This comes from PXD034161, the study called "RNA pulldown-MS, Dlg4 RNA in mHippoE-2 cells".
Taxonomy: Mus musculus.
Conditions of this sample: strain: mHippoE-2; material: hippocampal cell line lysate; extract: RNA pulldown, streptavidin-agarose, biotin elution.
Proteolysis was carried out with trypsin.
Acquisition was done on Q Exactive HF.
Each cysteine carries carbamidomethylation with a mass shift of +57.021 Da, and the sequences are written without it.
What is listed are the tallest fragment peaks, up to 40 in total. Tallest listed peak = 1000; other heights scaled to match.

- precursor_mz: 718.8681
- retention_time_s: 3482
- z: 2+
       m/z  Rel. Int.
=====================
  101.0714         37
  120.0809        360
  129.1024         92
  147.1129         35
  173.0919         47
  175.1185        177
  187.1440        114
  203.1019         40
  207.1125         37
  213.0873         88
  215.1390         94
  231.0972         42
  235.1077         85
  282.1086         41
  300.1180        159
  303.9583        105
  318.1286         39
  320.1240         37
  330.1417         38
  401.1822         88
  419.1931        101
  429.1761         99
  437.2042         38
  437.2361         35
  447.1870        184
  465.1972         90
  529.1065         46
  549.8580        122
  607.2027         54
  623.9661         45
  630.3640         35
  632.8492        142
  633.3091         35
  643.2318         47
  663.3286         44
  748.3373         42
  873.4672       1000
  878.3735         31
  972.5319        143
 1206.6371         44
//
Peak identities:
immonium F	120.0809
y1-H2O	129.1024
y1	147.1129
internal TA	173.0919
a2	203.1019
internal SF-CO	207.1125
b2-H2O	213.0873
b2	231.0972
internal SF	235.1077
b3-H2O	300.1180
b3	318.1286
a4	437.2042
y8 2+	437.2361
b4-H2O	447.1870
b4	465.1972
y6	663.3286
y8	873.4672
y9	972.5319
y11	1206.6371
Putative peptide: ETSFVPLNTATEK (near certain, 99%)
Molecular formula: C63H101N15O23 | Theoretical neutral mass: 1435.7195 Da | Mass error: +1.5 ppm | Share of listed intensity explained: 63% | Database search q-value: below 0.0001 | Protein match: DNA polymerase eta (Polh, Q9JJN0) | Location: 494-506 | Order taken from the database: E1-T2, P6-L7, N8-E12